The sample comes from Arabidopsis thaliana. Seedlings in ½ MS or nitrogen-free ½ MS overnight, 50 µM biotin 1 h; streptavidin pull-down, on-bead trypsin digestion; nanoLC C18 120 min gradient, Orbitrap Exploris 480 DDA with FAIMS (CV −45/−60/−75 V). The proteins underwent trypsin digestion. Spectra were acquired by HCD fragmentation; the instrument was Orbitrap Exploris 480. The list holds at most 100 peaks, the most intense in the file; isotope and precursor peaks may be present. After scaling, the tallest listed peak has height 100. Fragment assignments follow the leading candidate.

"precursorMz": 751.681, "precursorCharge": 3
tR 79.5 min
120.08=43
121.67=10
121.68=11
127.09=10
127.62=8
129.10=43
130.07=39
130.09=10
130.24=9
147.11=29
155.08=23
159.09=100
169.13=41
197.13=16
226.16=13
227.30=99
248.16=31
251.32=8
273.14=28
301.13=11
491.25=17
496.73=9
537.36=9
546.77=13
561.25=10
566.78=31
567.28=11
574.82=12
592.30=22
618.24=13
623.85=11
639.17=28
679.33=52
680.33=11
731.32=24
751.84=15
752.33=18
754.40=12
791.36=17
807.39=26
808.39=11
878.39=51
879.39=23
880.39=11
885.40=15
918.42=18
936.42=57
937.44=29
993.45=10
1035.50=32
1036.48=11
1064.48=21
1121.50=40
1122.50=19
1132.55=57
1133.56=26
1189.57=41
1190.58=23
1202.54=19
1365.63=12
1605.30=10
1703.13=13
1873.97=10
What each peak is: immonium W (159.09); y10 (1132.55); y8 (936.42); y6 (679.33); b8 (878.39); immonium F (120.08); y1-H2O (129.10); y11 (1189.57); int(PV-CO) (169.13); b10 (1121.50); y9 (1035.50); y2 (248.16); y10++ (566.78); y1 (147.11); y7 (807.39); y10 isotope (1133.56); b7 (731.32); b8 isotope (879.39); int(GP) (155.08); y11 isotope (1190.58); y5 (592.30); b9 (1064.48); b10 isotope (1122.50); y8-H2O (918.42); y4 (491.25); int(PV) (197.13); b6 (618.24); y6 isotope (680.33); b8 2nd isotope (880.39); a9 (1036.48); y10++ isotope (567.28); y7 isotope (808.39); y1-NH3 (130.09); int(GP-CO) (127.09); b10++ (561.25)
Proposed peptide: SKGDDDLFWGPVEQSTQDTK
Certainty: confident, 99%
Calculated monoisotopic mass: 2252.0233 Da
Bonds covered: 13 of 19
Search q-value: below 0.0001
Measured neutral mass: 2252.021 Da